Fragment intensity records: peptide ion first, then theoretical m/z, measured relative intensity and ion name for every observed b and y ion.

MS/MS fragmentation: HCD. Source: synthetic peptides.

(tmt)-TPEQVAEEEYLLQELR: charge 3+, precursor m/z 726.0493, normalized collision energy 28
175.119 40 y1
288.203 40 y2
331.218 10 b1
417.246 48 y3
545.304 90 y4
658.388 100 y5
685.372 84 b4
771.472 71 y6
784.440 85 b5
855.477 64 b6
934.536 74 y7
984.520 44 b7
1063.578 36 y8
1113.562 19 b8
1192.621 30 y9
1242.605 32 b9
1321.663 22 y10
1392.701 15 y11

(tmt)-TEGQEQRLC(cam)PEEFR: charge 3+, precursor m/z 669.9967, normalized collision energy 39
175.119 49 y1
226.119 1 y3²⁺
322.187 100 y2
331.218 12 b1
339.166 4 y5²⁺
419.182 3 y6²⁺
451.230 17 y3
460.260 22 b2
517.282 12 b3
529.775 14 b7²⁺
553.774 1 y8²⁺
580.273 6 y4
586.317 6 b8²⁺
617.803 35 y9²⁺
645.341 28 b4
666.332 22 b9²⁺
677.325 39 y5
774.383 25 b5
774.865 12 y12²⁺
779.380 24 b11²⁺
837.356 18 y6
839.386 6 y13²⁺
843.901 28 b12²⁺
902.442 6 b6
917.436 7 b13²⁺
950.440 14 y7

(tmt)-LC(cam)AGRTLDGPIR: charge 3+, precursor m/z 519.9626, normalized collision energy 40
175.119 47 y1
288.203 2 y2
343.254 10 b1
385.256 4 y3
394.226 9 b5²⁺
442.277 100 y4
444.750 4 b6²⁺
492.783 1 y9²⁺
501.292 4 b7²⁺
503.285 14 b2
528.301 2 y10²⁺
557.304 16 y5
558.805 58 b8²⁺
574.322 9 b3
587.316 51 b9²⁺
608.317 5 y11²⁺
631.344 10 b4
635.842 8 b10²⁺
670.388 8 y6
692.384 5 b11²⁺
771.436 15 y7
888.492 2 b6
1173.625 2 b9

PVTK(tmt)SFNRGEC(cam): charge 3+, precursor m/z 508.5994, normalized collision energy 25
179.048 13 y1
197.128 14 b2
298.176 5 b3
328.221 17 b4²⁺
371.737 6 b5²⁺
445.271 4 b6²⁺
613.811 8 y8²⁺
635.257 8 y5
664.335 100 y9²⁺
673.375 14 b10²⁺
713.869 18 y10²⁺
782.325 6 y6
869.357 12 y7

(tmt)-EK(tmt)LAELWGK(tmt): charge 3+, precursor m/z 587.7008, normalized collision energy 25
376.276 9 y1
415.281 13 b3²⁺
433.297 52 y2
450.800 29 b4²⁺
515.321 73 b5²⁺
523.316 10 y7²⁺
571.863 100 b6²⁺
619.377 49 y3
664.903 58 b7²⁺
693.413 8 b8²⁺
701.945 9 y8²⁺
732.461 31 y4
861.503 14 y5
932.540 6 y6
1029.635 7 b5

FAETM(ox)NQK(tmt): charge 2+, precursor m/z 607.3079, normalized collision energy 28
219.113 48 b2
348.155 32 b3
376.276 100 y1
383.210 17 y4²⁺
433.734 83 y5²⁺
449.203 15 b4
498.255 28 y6²⁺
504.334 35 y2
533.774 23 y7²⁺
596.238 13 b5
618.377 90 y3
710.281 6 b6
765.413 37 y4
838.340 8 b7
866.460 39 y5
995.503 12 y6

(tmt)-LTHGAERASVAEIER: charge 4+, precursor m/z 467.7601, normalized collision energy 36
175.119 30 y1
291.184 15 b3²⁺
304.162 11 y2
319.695 7 b4²⁺
332.193 5 b7³⁺
343.254 26 b1
355.213 3 b5²⁺
355.872 2 b8³⁺
384.882 11 b9³⁺
417.246 23 y3
417.905 3 b10³⁺
419.735 3 b6²⁺
441.584 5 b11³⁺
444.302 49 b2
475.580 10 y13³⁺
484.598 2 b12³⁺
497.785 3 b7²⁺
509.262 2 y14³⁺
515.786 7 y9²⁺
546.288 20 y4
576.820 21 b9²⁺
580.307 6 y10²⁺
615.826 13 y11²⁺
617.325 23 y5
626.354 15 b10²⁺
644.336 100 y12²⁺
661.873 11 b11²⁺
712.866 7 y13²⁺
716.394 3 y6
726.394 13 b12²⁺
763.390 2 y14²⁺
803.426 4 y7
874.463 6 y8

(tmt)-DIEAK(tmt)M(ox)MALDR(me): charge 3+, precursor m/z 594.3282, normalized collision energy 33
189.135 100 y1
304.162 3 y2
345.197 17 b1
417.246 2 y3
458.281 6 b2
488.283 4 y4
508.313 15 b5²⁺
562.312 16 y7²⁺
581.831 8 b6²⁺
587.324 18 b3
597.830 12 y8²⁺
619.323 5 y5
647.351 11 b7²⁺
658.361 3 b4
662.352 5 y9²⁺
682.870 9 b8²⁺
718.894 8 y10²⁺
739.412 8 b9²⁺
796.925 40 b10²⁺

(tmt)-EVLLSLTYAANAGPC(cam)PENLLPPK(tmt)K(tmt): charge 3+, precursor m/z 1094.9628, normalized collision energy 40
359.213 15 b1
376.276 19 y1
415.797 4 y3²⁺
458.281 23 b2
464.323 21 y4²⁺
571.365 30 b3
684.449 28 b4
733.534 7 y2
771.481 29 b5
830.586 23 y3
884.565 13 b6
927.639 100 y4
985.613 18 b7
1040.723 11 y5
1148.676 2 b8
1219.714 13 b9
1290.751 6 b10
1404.794 3 b11

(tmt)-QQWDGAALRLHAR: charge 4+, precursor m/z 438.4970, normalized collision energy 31
175.119 24 y1
246.156 3 y2
303.191 1 y8³⁺
322.198 2 y9³⁺
358.229 26 b1
383.246 5 y6²⁺
418.764 24 y7²⁺
454.283 12 y8²⁺
482.794 100 y9²⁺
486.287 55 b2
496.299 6 y4
540.307 75 y10²⁺
628.341 1 b9²⁺
633.347 13 y11²⁺
672.367 3 b3
787.394 2 b4
844.415 1 b5

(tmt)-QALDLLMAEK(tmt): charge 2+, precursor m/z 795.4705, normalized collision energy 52
358.229 100 b1
376.276 20 y1
429.266 45 b2
505.318 6 y2
542.350 18 b3
576.355 6 y3
657.377 88 b4
707.396 4 y4
770.461 10 b5
820.480 1 y5
883.545 3 b6

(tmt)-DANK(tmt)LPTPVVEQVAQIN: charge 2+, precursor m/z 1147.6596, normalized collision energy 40
133.061 28 y1
246.145 16 y2
345.197 31 b1
374.203 1 y3
416.234 10 b2
445.241 1 y4
530.277 15 b3
648.390 14 b8²⁺
697.924 100 b9²⁺
747.458 51 b10²⁺
811.980 55 b11²⁺
876.009 41 b12²⁺
887.535 47 b4
925.543 7 b13²⁺
961.062 5 b14²⁺
1000.619 46 b5
1097.672 3 b6
1198.720 15 b7
1394.841 5 b9
1493.909 2 b10
1622.952 3 b11

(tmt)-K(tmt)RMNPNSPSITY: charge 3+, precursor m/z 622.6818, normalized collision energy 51
182.081 100 y1
283.129 29 y2
294.218 3 b1²⁺
372.268 8 b2²⁺
437.788 7 b3²⁺
494.810 27 b4²⁺
543.336 10 b5²⁺
587.428 6 b1
600.358 43 b6²⁺
643.874 10 b7²⁺
692.400 5 b8²⁺
735.916 2 b9²⁺
743.529 1 b2
988.613 3 b4
1199.708 2 b6

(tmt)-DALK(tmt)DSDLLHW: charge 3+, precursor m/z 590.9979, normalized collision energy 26
205.097 3 y1
342.156 17 y2
501.305 7 b5²⁺
529.318 9 b3
568.324 3 y4
602.335 31 b7²⁺
658.877 34 b8²⁺
713.898 1 y10²⁺
715.419 100 b9²⁺
783.948 8 b10²⁺